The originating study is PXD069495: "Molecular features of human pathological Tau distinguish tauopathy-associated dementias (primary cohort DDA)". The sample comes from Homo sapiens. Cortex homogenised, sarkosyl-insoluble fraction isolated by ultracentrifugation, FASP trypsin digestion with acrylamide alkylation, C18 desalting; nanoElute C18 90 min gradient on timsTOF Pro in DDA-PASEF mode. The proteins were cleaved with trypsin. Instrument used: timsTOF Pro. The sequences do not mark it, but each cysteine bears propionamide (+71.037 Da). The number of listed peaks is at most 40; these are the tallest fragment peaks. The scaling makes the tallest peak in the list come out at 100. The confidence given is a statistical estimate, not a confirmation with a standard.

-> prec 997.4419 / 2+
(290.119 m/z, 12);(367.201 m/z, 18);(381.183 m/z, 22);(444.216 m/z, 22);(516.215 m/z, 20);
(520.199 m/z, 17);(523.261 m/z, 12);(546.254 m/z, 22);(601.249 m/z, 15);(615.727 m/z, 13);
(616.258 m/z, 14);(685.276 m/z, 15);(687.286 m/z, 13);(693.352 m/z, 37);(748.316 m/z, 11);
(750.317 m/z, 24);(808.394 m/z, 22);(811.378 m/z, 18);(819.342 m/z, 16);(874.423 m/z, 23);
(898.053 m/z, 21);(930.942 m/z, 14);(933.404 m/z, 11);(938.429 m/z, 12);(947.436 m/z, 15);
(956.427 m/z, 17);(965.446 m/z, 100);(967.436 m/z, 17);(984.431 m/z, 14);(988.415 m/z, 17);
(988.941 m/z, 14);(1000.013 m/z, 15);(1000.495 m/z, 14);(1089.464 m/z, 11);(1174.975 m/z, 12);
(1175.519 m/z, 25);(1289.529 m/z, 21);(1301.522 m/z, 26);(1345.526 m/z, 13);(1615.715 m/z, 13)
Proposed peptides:
* GEADVEFATHEDAVAAM[Oxidation]SK, 0.85
PTMs: oxidation on M17
Formula: C83H128N22O33S
Intensity explained: 43%
Backbone bonds with an ion: 8 of 18
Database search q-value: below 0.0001
Protein: Heterogeneous nuclear ribonucleoprotein H (HNRNPH1, P31943)
Protein positions: 329-347
Species: Homo sapiens
Precursor neutral mass: 1992.869 Da
Cleavage: one end was not made by the enzyme
Order not shown by the fragments: G1-D4, V5-E6, T9-E11, A13-V14, M17-K19
Peak annotations: 381.183 [y3]; 523.261 [y5]; 693.352 [y7]; 808.394 [y8]; 1175.519 [y11]; 811.378 [y15^2]; 601.249 [b6]; 748.316 [b7]; 819.342 [b8]; 1301.522 [b12]; 965.446 [precursor-CH4SO^2]; 988.941 [precursor-NH3^2]; 290.119 [int AAM[Oxidation]]